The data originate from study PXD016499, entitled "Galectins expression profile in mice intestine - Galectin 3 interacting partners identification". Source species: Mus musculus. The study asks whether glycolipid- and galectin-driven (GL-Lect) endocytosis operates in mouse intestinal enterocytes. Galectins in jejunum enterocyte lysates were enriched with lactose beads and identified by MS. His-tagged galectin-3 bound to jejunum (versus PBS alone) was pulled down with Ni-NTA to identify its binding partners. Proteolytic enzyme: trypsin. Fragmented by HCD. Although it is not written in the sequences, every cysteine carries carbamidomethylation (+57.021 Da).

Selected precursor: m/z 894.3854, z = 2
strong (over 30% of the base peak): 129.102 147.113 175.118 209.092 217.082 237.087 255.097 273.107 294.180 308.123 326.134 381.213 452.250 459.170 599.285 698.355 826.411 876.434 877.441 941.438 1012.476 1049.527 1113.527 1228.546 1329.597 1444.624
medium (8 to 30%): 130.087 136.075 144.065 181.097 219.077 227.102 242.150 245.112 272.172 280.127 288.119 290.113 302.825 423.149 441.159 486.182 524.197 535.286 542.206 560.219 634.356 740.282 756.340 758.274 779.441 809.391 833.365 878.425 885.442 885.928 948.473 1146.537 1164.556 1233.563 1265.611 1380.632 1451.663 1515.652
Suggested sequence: (ac)-ETADTDTADQVM(ox)ASFK (more likely than not)
Observed mass: 1786.756 Da
Matched peaks:
b2-18 255.097
y8 941.438
y9 1012.476
y5 599.285
y8-64 877.441
y11 1228.546
y10 1113.527
y4 452.250
b2 273.107
y3 381.213
y12 1329.597
b3-18 326.134
y13 1444.624
y1 147.113
int. DT 217.082
y7 826.411
y6 698.355
y10-64 1049.527
b4 459.170
y1-18 129.102
y2 294.180
y11-64 1164.556
y14 1515.652
y9-64 948.473
b5-18 542.206
a2 245.112
y5-64 535.286
a1 144.065
int. TAD 288.119
y13-64 1380.632
b5 560.219
b4-18 441.159
y14-64 1451.663
y6-64 634.356
y1-17 130.087
y7-17 809.391